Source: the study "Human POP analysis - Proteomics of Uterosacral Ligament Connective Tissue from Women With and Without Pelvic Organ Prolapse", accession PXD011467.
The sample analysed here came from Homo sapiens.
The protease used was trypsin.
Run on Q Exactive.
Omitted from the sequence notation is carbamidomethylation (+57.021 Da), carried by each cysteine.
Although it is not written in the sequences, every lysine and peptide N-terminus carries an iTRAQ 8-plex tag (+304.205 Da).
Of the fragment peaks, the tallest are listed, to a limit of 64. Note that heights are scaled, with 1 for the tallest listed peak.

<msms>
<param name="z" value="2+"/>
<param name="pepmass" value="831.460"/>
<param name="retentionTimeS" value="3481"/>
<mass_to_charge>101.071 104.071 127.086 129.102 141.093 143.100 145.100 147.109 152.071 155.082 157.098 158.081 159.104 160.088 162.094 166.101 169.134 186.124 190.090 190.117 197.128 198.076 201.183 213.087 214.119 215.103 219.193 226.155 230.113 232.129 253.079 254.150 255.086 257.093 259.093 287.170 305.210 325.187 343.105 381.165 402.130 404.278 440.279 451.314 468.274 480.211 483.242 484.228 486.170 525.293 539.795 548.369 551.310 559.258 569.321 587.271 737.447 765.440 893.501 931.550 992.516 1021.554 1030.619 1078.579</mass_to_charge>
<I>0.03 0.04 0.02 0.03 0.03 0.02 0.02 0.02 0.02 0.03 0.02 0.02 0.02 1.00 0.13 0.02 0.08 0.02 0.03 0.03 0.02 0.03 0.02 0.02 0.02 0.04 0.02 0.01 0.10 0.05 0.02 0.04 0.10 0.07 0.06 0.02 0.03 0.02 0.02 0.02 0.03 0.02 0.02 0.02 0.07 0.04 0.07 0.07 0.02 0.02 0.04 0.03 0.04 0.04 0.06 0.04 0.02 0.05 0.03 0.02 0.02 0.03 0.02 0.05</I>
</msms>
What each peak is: {"immonium Q": 101.071, "y2-H2O": 214.119, "y2-NH3": 215.103, "y2": 232.129, "cleaved tag": 305.210, "a1": 440.279, "b1": 468.274, "b2-H2O": 551.310, "b2": 569.321, "a4": 737.447, "b4": 765.440, "b5": 893.501, "b6": 1021.554, "b7": 1078.579}
Proposed peptides: {"YTPVQQGPVGVNV": "90%"}
Mods: only the fixed ones
Chemical formula: C68[13C]7H120N19[15N]O22
Matched intensity: 17%
Protein: Filamin-A (FLNA, P21333)
Neutral mass: 1660.905 Da
Specificity: one end was not made by the enzyme
Order taken from the database: P3-V4, P8-V11, N12-V13